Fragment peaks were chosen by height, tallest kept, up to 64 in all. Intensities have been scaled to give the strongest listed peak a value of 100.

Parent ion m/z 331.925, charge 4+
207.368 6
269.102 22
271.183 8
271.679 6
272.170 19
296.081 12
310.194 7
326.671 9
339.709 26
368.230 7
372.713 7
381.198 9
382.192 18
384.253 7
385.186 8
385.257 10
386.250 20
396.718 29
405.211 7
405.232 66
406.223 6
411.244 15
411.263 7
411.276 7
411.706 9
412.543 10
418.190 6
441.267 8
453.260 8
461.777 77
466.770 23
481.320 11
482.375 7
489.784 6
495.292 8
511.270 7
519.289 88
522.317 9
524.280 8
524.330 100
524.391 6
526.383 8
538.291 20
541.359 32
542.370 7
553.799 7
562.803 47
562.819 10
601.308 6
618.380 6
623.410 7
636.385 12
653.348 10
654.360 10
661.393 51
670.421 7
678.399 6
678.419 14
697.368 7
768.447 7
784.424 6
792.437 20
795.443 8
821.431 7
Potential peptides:
1. AESDIMHLRPR	confident
Mods: none
Calculated mass: 1323.6718 Da
Matched intensity: 62%
Bond coverage: 7 of 10
Precursor neutral mass: 1323.671 Da
Stretches of unproven order: A1-E2, L8-R9, P10-R11
Peak labels:
207.368 6 n/a
269.102 22 n/a
271.183 8 y4^2
271.679 6 n/a
272.170 19 y2
296.081 12 n/a
310.194 7 n/a
326.671 9 n/a
339.709 26 y5^2
368.230 7 n/a
372.713 7 n/a
381.198 9 n/a
382.192 18 IMH internal
384.253 7 n/a
385.186 8 n/a
385.257 10 n/a
386.250 20 n/a
396.718 29 y6-NH3^2
405.211 7 n/a
405.232 66 y6^2
406.223 6 n/a
411.244 15 y3-NH3
411.263 7 n/a
411.276 7 n/a
411.706 9 n/a
412.543 10 n/a
418.190 6 n/a
441.267 8 n/a
453.260 8 y7-NH3^2
461.777 77 y7^2
466.770 23 n/a
481.320 11 n/a
482.375 7 n/a
489.784 6 n/a
495.292 8 n/a
511.270 7 n/a
519.289 88 y8^2
522.317 9 n/a
524.280 8 n/a
524.330 100 y4-NH3
524.391 6 n/a
526.383 8 n/a
538.291 20 MHLR internal
541.359 32 y4
542.370 7 n/a
553.799 7 y9-H2O^2
562.803 47 y9^2
562.819 10 n/a
601.308 6 n/a
618.380 6 n/a
623.410 7 n/a
636.385 12 n/a
653.348 10 n/a
654.360 10 n/a
661.393 51 y5-NH3
670.421 7 n/a
678.399 6 n/a
678.419 14 y5
697.368 7 n/a
768.447 7 n/a
784.424 6 n/a
792.437 20 y6-NH3
795.443 8 n/a
821.431 7 n/a

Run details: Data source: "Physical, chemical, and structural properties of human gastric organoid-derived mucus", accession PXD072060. Organisms in this study: Homo sapiens and Sus scrofa domesticus. The study tests whether human gastric organoids grown as monolayers at the air-liquid interface produce mucus (bioengineered gastric mucus) resembling native gastric mucus. Proteomics compares bioengineered mucus with native gastric mucus samples and a porcine gastric mucus/mucin sample. Protein digestion was performed with trypsin. The mass spectrometer used for acquisition was Bruker Daltonics timsTOF series.